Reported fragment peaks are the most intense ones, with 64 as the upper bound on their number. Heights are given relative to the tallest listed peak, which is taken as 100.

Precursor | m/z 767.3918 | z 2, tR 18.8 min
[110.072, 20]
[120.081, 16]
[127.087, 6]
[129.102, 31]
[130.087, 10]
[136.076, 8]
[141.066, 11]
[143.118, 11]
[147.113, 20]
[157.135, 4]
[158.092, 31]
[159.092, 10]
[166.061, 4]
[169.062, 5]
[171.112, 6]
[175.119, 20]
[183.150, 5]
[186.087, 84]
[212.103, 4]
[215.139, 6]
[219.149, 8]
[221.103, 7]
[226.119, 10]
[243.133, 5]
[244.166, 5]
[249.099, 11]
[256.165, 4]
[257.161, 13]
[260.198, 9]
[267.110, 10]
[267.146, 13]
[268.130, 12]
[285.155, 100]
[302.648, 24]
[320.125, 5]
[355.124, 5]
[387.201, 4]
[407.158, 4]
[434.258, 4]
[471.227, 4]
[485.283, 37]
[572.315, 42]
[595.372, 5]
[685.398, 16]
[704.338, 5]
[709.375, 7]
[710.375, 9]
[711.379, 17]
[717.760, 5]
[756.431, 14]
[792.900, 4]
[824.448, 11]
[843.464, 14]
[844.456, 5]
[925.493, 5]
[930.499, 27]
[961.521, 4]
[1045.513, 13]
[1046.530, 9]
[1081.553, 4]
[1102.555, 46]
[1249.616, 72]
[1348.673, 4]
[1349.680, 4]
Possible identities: {"NAVFGDSSALSPGGVR": 0.99}
Calculated mass: 1532.7583 Da
Share of listed intensity explained: 63%
Backbone bonds with an ion: 10 of 15
Assignments:
120.08 → F immonium
143.12 → internal AV-CO
158.09 → a2
169.06 → b2-NH3
171.11 → internal AV
175.12 → y1
186.09 → b2
212.10 → internal PGG
257.16 → a3
267.15 → b3-H2O
268.13 → b3-NH3
285.16 → b3
320.13 → internal FGD
407.16 → internal FGDS
485.28 → y5
572.32 → y6
685.40 → y7
756.43 → y8
843.46 → y9
930.50 → y10
1102.56 → y12
1249.62 → y13
1348.67 → y14
1349.68 → y14+i

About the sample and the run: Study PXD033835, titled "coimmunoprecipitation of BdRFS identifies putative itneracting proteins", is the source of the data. The sample comes from Brachypodium distachyon. Recorded for this sample: material: leaf; health: healthy; extract: co-immunoprecipitation eluate, in-gel trypsin digest. Digested with trypsin. The fragmentation method was HCD, and the measurements were made on Q Exactive HF.